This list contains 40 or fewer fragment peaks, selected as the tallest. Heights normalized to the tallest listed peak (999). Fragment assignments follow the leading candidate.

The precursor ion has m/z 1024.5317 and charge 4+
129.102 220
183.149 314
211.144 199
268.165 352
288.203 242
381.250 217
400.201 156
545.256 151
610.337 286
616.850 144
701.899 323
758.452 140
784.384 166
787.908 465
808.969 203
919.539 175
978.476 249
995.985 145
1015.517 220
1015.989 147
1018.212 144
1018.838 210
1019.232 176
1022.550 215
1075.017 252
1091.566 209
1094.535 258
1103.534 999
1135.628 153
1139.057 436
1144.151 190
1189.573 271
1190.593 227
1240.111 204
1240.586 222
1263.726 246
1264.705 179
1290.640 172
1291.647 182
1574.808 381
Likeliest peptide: none found
Precursor neutral mass: 4094.098 Da

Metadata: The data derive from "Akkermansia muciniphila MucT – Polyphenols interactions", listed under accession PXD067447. The sample under study is from Akkermansia muciniphila ATCC BAA-835. Sample conditions: strain: MucT (ATCC BAA-835); material: cells; medium: basal medium; treatment: vehicle control; time: 21 h. Enzyme: trypsin. These are HCD spectra acquired on Orbitrap Exploris 480.